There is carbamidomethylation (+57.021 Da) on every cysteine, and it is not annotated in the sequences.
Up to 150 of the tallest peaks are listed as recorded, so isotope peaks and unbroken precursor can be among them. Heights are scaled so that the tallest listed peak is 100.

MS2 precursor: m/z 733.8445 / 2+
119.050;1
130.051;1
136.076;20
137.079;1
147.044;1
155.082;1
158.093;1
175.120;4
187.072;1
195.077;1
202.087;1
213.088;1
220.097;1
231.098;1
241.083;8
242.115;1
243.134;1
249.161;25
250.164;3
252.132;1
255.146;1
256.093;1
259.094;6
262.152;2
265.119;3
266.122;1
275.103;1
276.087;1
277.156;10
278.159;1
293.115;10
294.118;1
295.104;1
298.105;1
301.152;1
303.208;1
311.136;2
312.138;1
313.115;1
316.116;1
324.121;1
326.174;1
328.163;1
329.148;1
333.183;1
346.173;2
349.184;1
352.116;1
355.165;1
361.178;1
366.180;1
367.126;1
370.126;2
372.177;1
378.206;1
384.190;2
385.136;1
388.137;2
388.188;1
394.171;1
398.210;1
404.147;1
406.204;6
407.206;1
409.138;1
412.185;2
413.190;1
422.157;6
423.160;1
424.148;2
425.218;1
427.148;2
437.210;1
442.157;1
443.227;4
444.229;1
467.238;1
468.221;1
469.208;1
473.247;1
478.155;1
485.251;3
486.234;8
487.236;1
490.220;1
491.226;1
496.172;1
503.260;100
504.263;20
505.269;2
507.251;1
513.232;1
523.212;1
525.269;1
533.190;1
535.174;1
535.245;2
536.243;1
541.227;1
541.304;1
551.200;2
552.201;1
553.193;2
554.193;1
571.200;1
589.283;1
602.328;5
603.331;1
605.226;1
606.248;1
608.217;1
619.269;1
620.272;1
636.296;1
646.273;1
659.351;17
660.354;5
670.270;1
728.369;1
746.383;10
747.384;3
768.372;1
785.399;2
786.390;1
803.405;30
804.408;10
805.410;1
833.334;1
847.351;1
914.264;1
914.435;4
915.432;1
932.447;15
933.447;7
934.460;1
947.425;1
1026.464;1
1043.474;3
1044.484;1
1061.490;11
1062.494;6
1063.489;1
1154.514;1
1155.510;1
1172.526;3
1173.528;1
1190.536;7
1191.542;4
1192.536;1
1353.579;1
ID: IYEEEGSGVPGSSR
Confidence in the match: 0.99
Mods: none | Formula: C61H95N17O25 | Calculated mass: 1465.6685 Da | Error: +4.1 ppm | Taxon: Homo sapiens | Precursor neutral mass: 1465.674 Da
Fragment ions: 136.076 -> immonium Y, 137.079 -> immonium Y isotope, 155.082 -> int. PG, 158.093 -> y1-NH3, 175.120 -> y1, 187.072 -> int. EG, 231.098 -> int. EE-CO, 241.083 -> int. EE-H2O, 242.115 -> int. PGS, 249.161 -> a2, 250.164 -> a2 isotope, 259.094 -> int. EE, 262.152 -> y2, 265.119 -> int. YE-CO, 266.122 -> int. YE-CO isotope, 275.103 -> int. YE-H2O, 277.156 -> b2, 278.159 -> b2 isotope, 293.115 -> int. YE, 294.118 -> int. YE isotope, 298.105 -> int. EEG-H2O, 301.152 -> int. GSGV, 316.116 -> int. EEG, 329.148 -> int. PGSS, 349.184 -> y3, 370.126 -> int. EEE-H2O, 378.206 -> a3, 388.137 -> int. EEE, 388.188 -> b3-H2O, 404.147 -> int. YEE-H2O, 406.204 -> b3, 407.206 -> b3 isotope, 422.157 -> int. YEE, 423.160 -> int. YEE isotope, 485.251 -> y5-H2O, 486.234 -> y5-NH3, 487.236 -> y5-NH3 isotope, 503.260 -> y5, 504.263 -> y5 isotope, 505.269 -> y5 2nd isotope, 507.251 -> a4, 535.245 -> b4, 551.200 -> int. YEEE, 552.201 -> int. YEEE isotope, 602.328 -> y6, 603.331 -> y6 isotope, 646.273 -> b5-H2O, 659.351 -> y7, 660.354 -> y7 isotope, 728.369 -> y8-H2O, 746.383 -> y8, 747.384 -> y8 isotope, 785.399 -> y9-H2O, 803.405 -> y9, 804.408 -> y9 isotope, 805.410 -> y9 2nd isotope, 847.351 -> b8-H2O, 914.435 -> y10-H2O, 915.432 -> y10-H2O isotope, 932.447 -> y10, 933.447 -> y10 isotope, 1043.474 -> b10-H2O, 1044.484 -> b10-H2O isotope, 1061.490 -> b10, 1062.494 -> b10 isotope, 1063.489 -> b10 2nd isotope, 1172.526 -> y12-H2O, 1173.528 -> y12-H2O isotope, 1190.536 -> y12, 1191.542 -> y12 isotope, 1192.536 -> y12 2nd isotope

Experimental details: The sample analysed here came from Homo sapiens. Fragmentation = HCD.